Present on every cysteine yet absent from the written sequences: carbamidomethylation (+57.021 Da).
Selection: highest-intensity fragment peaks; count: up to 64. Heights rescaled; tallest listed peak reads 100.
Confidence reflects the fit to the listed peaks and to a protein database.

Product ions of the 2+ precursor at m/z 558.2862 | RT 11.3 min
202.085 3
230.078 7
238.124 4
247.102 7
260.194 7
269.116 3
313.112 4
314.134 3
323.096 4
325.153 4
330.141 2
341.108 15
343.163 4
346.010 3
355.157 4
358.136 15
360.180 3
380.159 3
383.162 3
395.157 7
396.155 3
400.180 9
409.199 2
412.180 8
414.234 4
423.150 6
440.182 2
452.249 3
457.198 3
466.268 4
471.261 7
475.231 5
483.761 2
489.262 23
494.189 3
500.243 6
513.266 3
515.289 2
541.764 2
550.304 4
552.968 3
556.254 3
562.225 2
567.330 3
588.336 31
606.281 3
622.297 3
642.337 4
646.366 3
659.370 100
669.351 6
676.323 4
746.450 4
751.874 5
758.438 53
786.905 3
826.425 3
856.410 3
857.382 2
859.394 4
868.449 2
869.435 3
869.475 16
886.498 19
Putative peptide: DNQVAVNDLK
ID confidence: high
Mods: none; From protein: Peptidoglycan-binding LysM (Amuc_0657, B2UPV9); Species: Akkermansia muciniphila; Measured neutral mass: 1114.558 Da; Order taken from the database: D1-N2, N7-D8, L9-K10
Peak annotations:
202.085 3 a2
230.078 7 b2
238.124 4 n/a
247.102 7 n/a
260.194 7 y2
269.116 3 n/a
313.112 4 n/a
314.134 3 n/a
323.096 4 n/a
325.153 4 n/a
330.141 2 a3
341.108 15 b3-NH3
343.163 4 n/a
346.010 3 n/a
355.157 4 n/a
358.136 15 b3
360.180 3 n/a
380.159 3 n/a
383.162 3 n/a
395.157 7 n/a
396.155 3 n/a
400.180 9 internal AVND
409.199 2 n/a
412.180 8 n/a
414.234 4 n/a
423.150 6 n/a
440.182 2 b4-NH3
452.249 3 n/a
457.198 3 b4
466.268 4 n/a
471.261 7 y4-H2O
475.231 5 n/a
483.761 2 n/a
489.262 23 y4
494.189 3 n/a
500.243 6 n/a
513.266 3 n/a
515.289 2 n/a
541.764 2 n/a
550.304 4 n/a
552.968 3 n/a
556.254 3 n/a
562.225 2 n/a
567.330 3 n/a
588.336 31 y5
606.281 3 n/a
622.297 3 n/a
642.337 4 y6-NH3
646.366 3 n/a
659.370 100 y6
669.351 6 n/a
676.323 4 n/a
746.450 4 n/a
751.874 5 n/a
758.438 53 y7
786.905 3 n/a
826.425 3 n/a
856.410 3 n/a
857.382 2 n/a
859.394 4 n/a
868.449 2 n/a
869.435 3 n/a
869.475 16 y8-NH3
886.498 19 y8

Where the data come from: Species: Akkermansia muciniphila ATCC BAA-835. Cleavage enzyme: trypsin. Instrument used: timsTOF Pro.